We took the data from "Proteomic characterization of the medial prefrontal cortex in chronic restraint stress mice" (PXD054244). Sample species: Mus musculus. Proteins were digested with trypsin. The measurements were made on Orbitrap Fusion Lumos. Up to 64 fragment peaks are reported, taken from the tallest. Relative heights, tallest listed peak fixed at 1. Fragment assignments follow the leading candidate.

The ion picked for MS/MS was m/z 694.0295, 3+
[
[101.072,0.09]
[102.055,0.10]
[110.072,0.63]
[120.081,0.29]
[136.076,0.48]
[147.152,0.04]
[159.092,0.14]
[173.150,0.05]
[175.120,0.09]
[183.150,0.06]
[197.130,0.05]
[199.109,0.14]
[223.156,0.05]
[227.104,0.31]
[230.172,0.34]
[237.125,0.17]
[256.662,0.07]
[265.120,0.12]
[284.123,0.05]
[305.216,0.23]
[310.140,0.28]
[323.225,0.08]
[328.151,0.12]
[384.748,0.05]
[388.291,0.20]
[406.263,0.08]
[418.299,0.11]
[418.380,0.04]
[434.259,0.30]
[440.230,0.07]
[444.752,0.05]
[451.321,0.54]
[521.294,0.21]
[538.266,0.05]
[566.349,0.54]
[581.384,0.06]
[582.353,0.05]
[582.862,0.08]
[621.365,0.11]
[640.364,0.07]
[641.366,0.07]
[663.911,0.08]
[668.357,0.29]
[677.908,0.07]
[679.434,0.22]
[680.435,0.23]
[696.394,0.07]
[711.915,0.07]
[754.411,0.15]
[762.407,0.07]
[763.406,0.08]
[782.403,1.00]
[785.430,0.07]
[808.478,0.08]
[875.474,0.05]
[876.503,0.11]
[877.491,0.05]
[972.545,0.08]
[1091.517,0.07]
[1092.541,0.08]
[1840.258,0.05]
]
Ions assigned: y1 +K[TMTpro] at 451.321; y2 +D at 566.349; y3 +L at 679.434; y4 +E at 808.478; b1 +[TMTpro]-E at 434.259; b2 +S at 521.294; b3 +F at 668.357; b4 +N at 782.403; a1 at 406.263; a3 at 640.364; a4 at 754.411; int PE-CO at 199.109; int PE at 227.104; int TY-CO at 237.125; int TY at 265.120; int PET-H2O at 310.140; int PET at 328.151; immonium E at 102.055; immonium F at 120.081; immonium Y at 136.076; cleaved tag at 305.216
Shortlist:
- [TMTpro]-ESFNPETYELDK[TMTpro], very high, 99%
Mass error: +0.4 ppm
Explained intensity: 59%
Cleavages seen: 8 of 11
From protein: Selenide, water dikinase 1 (Sephs1, Q8BH69)
Measured neutral mass: 2079.067 Da
Order taken from the database: P5-Y8